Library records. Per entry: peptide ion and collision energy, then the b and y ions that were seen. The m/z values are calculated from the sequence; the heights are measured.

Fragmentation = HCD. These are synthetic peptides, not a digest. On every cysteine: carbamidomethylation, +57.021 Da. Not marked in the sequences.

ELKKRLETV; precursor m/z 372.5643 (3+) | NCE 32
• 118.086 100 = y1
• 219.134 20 = y2
• 243.134 13 = b2
• 250.166 2 = b4^2
• 328.216 17 = b5^2
• 371.229 6 = b3
• 384.758 14 = b6^2
• 437.279 11 = y7^2
• 449.279 17 = b7^2
• 493.821 3 = y8^2
• 499.324 13 = b4
• 499.803 17 = b8^2
• 617.362 2 = y5
• 655.425 19 = b5
• 745.457 7 = y6
• 768.509 4 = b6
• 897.552 5 = b7

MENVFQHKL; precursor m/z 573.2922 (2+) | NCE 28
• 132.102 2 = y1
• 260.197 29 = y2
• 261.090 78 = b2
• 375.133 70 = b3
• 386.229 3 = y6^2
• 397.256 46 = y3
• 443.251 45 = y7^2
• 474.202 26 = b4
• 507.772 34 = y8^2
• 525.314 21 = y4
• 621.270 5 = b5
• 672.383 97 = y5
• 749.329 5 = b6
• 771.451 31 = y6
• 885.494 100 = y7
• 1014.537 36 = y8

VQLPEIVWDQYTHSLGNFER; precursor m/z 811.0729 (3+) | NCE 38
• 175.119 22 = y1
• 226.119 4 = y3^2
• 228.134 100 = b2
• 304.162 5 = y2
• 451.230 6 = y3
• 480.238 6 = y8^2
• 565.273 7 = y4
• 622.294 24 = y5
• 676.323 3 = y11^2
• 733.837 8 = y12^2
• 735.378 15 = y6
• 822.410 41 = y7
• 826.876 13 = y13^2
• 876.410 7 = y14^2
• 932.952 4 = y15^2
• 959.469 34 = y8
• 997.474 7 = y16^2
• 1046.000 4 = y17^2
• 1060.517 31 = y9
• 1223.580 20 = y10
• 1351.639 20 = y11
• 1466.666 23 = y12
• 1652.745 19 = y13
• 1751.814 3 = y14

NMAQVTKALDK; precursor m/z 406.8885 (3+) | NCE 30
• 147.113 73 = y1
• 246.091 15 = b2
• 262.140 49 = y2
• 287.682 6 = y5^2
• 317.128 4 = b3
• 338.205 24 = y6^2
• 375.224 42 = y3
• 387.740 27 = y7^2
• 446.261 80 = y4
• 451.769 37 = y8^2
• 487.287 100 = y9^2
• 552.808 11 = y10^2
• 574.356 36 = y5
• 675.404 86 = y6
• 774.472 100 = y7
• 902.531 10 = y8
• 973.568 4 = y9

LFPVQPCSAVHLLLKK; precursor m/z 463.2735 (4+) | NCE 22
• 147.113 2 = y1
• 261.160 17 = b2
• 275.208 1 = y2
• 358.213 6 = b3
• 376.263 1 = y6^2
• 422.585 45 = y11^3
• 425.797 1 = y7^2
• 457.281 16 = b4
• 461.316 2 = y8^2
• 501.376 1 = y4
• 504.832 20 = y9^2
• 530.645 69 = y14^3
• 579.668 3 = y15^3
• 584.847 6 = y10^2
• 585.340 10 = b5
• 614.460 2 = y5
• 633.374 100 = y11^2
• 697.403 5 = y12^2
• 746.937 2 = y13^2
• 751.519 1 = y6
• 850.587 1 = y7
• 1008.656 1 = y9

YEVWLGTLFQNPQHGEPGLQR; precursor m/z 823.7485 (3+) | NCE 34
• 175.119 14 = y1
• 293.113 100 = b2
• 303.178 5 = y2
• 392.182 31 = b3
• 447.233 6 = y8^2
• 559.789 13 = y10^2
• 570.336 51 = y5
• 578.261 10 = b4
• 616.810 6 = y11^2
• 680.839 3 = y12^2
• 691.345 5 = b5
• 699.378 4 = y6
• 754.374 14 = y13^2
• 756.400 29 = y7
• 810.916 7 = y14^2
• 861.440 6 = y15^2
• 889.950 28 = y16^2
• 893.459 20 = y8
• 946.492 13 = y17^2
• 1021.517 4 = y9
• 1039.532 6 = y18^2
• 1118.570 44 = y10
• 1232.613 14 = y11
• 1360.672 6 = y12
• 1507.740 4 = y13

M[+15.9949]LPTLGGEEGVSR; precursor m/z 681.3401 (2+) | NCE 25
• 175.119 2 = y1
• 261.127 26 = b2
• 262.151 2 = y2
• 358.180 1 = b3
• 361.219 1 = y3
• 418.241 2 = y4
• 452.230 1 = y9^2
• 459.227 3 = b4
• 502.754 1 = y10^2
• 547.283 2 = y5
• 551.280 100 = y11^2
• 572.311 4 = b5
• 607.822 2 = y12^2
• 629.333 2 = b6
• 686.354 1 = b7
• 733.348 6 = y7
• 790.369 29 = y8
• 815.397 1 = b8
• 903.453 9 = y9
• 944.439 1 = b9
• 1001.461 1 = b10
• 1004.501 5 = y10
• 1100.529 1 = b11
• 1101.553 75 = y11
• 1187.561 1 = b12
• 1214.638 1 = y12

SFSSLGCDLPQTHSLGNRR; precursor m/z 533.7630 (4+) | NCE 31
• 175.119 7 = y1
• 235.108 18 = b2
• 322.140 3 = b3
• 351.704 2 = y6^2
• 389.211 14 = y10^3
• 420.233 2 = y7^2
• 426.906 3 = y11^3
• 470.757 9 = y8^2
• 518.592 7 = y13^3
• 522.256 4 = b5
• 534.786 6 = y9^2
• 537.599 4 = y14^3
• 575.293 12 = y15^3
• 583.313 100 = y10^2
• 604.304 3 = y16^3
• 633.315 4 = y17^3
• 639.855 30 = y11^2
• 682.338 2 = y18^3
• 697.368 39 = y12^2
• 777.384 20 = y13^2
• 805.894 65 = y14^2
• 862.436 11 = y15^2
• 905.952 1 = y16^2

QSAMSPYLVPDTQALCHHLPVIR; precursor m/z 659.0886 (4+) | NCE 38
• 175.119 35 = y1
• 216.098 3 = b2
• 287.135 7 = b3
• 288.203 7 = y2
• 367.737 6 = y6^2
• 387.271 3 = y3
• 436.267 9 = y7^2
• 484.324 100 = y4
• 505.208 29 = b5
• 516.282 7 = y8^2
• 552.959 15 = y14^3
• 572.824 8 = y9^2
• 597.408 40 = y5
• 602.260 8 = b6
• 608.343 15 = y10^2
• 672.372 8 = y11^2
• 722.896 31 = y12^2
• 734.467 42 = y6
• 765.324 13 = b7
• 780.409 16 = y13^2
• 820.412 12 = b22^3
• 828.936 66 = y14^2
• 871.526 26 = y7
• 878.408 13 = b8
• 1031.557 25 = y8
• 1144.641 14 = y9
• 1215.678 13 = y10
• 1343.736 3 = y11
• 1444.784 3 = y12
• 1656.864 4 = y14

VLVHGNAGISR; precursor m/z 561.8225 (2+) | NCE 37
• 175.119 26 = y1
• 213.160 38 = b2
• 406.212 92 = y8^2
• 432.257 4 = y4
• 455.746 11 = y9^2
• 503.294 9 = y5
• 512.288 4 = y10^2
• 617.337 13 = y6
• 674.358 100 = y7
• 811.417 56 = y8
• 910.485 21 = y9

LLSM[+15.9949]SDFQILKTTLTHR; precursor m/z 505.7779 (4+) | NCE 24
• 156.593 1 = y2^2
• 175.119 2 = y1
• 207.116 2 = y3^2
• 227.175 33 = b2
• 263.658 1 = y4^2
• 312.178 2 = y2
• 314.207 1 = b3
• 361.561 1 = y9^3
• 404.247 1 = y10^3
• 413.226 9 = y3
• 428.754 5 = y7^2
• 453.270 3 = y11^3
• 461.243 1 = b4
• 485.296 10 = y8^2
• 491.612 1 = y12^3
• 520.623 6 = y13^3
• 526.310 4 = y4
• 541.838 18 = y9^2
• 569.635 8 = y14^3
• 598.645 100 = y15^3
• 605.867 9 = y10^2
• 627.357 3 = y5
• 636.340 16 = y16^3
• 663.302 5 = b6
• 679.401 7 = y11^2
• 728.405 5 = y6
• 736.915 5 = y12^2
• 747.897 1 = b13^2
• 780.431 34 = y13^2
• 810.370 2 = b7
• 853.948 2 = y14^2
• 854.963 1 = b15^2
• 856.500 2 = y7
• 938.429 2 = b8

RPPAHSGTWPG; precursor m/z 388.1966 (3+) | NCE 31
• 173.092 100 = y2
• 254.161 3 = b2
• 280.159 18 = b5^2
• 323.675 16 = b6^2
• 352.185 23 = b7^2
• 402.709 17 = b8^2
• 422.251 20 = b4
• 544.275 11 = b10^2
• 559.310 20 = b5
• 646.342 5 = b6
• 703.363 7 = b7
• 804.411 22 = b8

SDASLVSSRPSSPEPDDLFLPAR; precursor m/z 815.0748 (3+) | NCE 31
• 175.119 20 = y1
• 203.066 68 = b2
• 274.103 50 = b3
• 343.209 36 = y3
• 361.135 37 = b4
• 456.293 26 = y4
• 474.219 27 = b5
• 522.280 38 = y9^2
• 573.288 10 = b6
• 603.361 38 = y5
• 716.445 38 = y6
• 770.886 5 = y14^2
• 831.472 35 = y7
• 848.936 7 = y15^2
• 892.452 30 = y16^2
• 903.453 17 = b9
• 935.968 100 = y17^2
• 946.499 11 = y8
• 985.503 99 = y18^2
• 1042.045 25 = y19^2
• 1043.552 81 = y9
• 1085.561 15 = y20^2
• 1174.570 15 = b12
• 1269.647 11 = y11
• 1400.665 16 = b14